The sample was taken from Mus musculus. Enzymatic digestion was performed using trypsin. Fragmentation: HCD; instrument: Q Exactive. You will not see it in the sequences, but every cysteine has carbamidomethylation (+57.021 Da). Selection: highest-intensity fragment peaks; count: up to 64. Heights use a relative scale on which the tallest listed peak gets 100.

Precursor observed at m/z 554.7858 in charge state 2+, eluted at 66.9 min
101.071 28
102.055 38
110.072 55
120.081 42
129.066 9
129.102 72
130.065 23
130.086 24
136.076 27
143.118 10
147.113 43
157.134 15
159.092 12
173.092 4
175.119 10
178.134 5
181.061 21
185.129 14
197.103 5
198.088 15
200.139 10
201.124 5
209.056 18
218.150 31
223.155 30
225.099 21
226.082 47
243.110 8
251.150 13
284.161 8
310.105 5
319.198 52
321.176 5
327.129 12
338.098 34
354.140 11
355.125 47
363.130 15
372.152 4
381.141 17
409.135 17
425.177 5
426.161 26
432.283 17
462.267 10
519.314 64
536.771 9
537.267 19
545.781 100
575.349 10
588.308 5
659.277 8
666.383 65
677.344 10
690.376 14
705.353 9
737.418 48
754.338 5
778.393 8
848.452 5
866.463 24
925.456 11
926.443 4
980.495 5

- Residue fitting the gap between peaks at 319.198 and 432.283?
  The match is leucine or isoleucine (L/I): gap 113.085, residue mass 113.084.

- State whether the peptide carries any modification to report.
  Nope.

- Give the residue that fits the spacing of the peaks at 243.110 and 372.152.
  The two peaks differ by 129.042; this matches glutamate (E), residue mass 129.043.

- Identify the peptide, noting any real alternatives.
  QNEAFSLTAK
P(correct): 99%

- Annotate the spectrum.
  545.781,precursor-H2O++
129.102,y1-H2O
666.383,y6
519.314,y5
319.198,y3
737.418,y7
226.082,b2-NH3
355.125,b3-NH3
147.113,y1
120.081,F immonium
102.055,E immonium
218.150,y2
101.071,a1
426.161,b4-NH3
130.086,y1-NH3
866.463,y8
225.099,b2-H2O
432.283,y4
354.140,b3-H2O
200.139,y2-H2O
659.277,b6-H2O
243.110,b2
848.452,y8-H2O
201.124,y2-NH3
425.177,b4-H2O
372.152,b3
173.092,internal TA

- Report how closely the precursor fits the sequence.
  Theoretical m/z 554.7853; mass error +0.9 ppm.

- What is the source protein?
  Complement C3 (C3, P01027), residues 1326 to 1335.